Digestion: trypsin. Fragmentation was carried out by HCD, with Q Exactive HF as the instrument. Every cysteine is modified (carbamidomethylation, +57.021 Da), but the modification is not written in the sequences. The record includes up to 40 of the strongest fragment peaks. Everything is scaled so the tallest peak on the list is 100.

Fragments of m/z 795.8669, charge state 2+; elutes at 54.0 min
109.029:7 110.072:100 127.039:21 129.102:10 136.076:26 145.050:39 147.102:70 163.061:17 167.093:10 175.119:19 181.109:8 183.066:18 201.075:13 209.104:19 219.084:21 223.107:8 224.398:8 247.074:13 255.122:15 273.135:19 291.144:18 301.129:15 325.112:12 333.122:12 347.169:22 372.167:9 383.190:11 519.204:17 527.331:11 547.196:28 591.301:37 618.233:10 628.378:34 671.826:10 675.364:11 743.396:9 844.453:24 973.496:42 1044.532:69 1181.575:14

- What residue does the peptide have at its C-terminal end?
  Arginine, symbol R.

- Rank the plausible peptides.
  DMYHAETDTPALAR
Match probability: 0.99
Alternative assignments: none

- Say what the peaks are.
  * 110.072 = Imm-H
* 136.076 = Imm-Y
* 175.119 = y1
* 181.109 = internal HA-CO
* 209.104 = internal HA
* 247.074 = b2
* 273.135 = internal YH-CO
* 301.129 = internal YH
* 372.167 = internal YHA
* 519.204 = a4
* 527.331 = y5
* 547.196 = b4
* 591.301 = y11^2+
* 618.233 = b5
* 628.378 = y6
* 844.453 = y8
* 973.496 = y9
* 1044.532 = y10

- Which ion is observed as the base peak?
  Ion: Imm-H. m/z: 110.072. Corresponds to the immonium ion of histidine.

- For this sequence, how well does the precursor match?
  Error +3.0 ppm vs. calculated m/z 795.8645.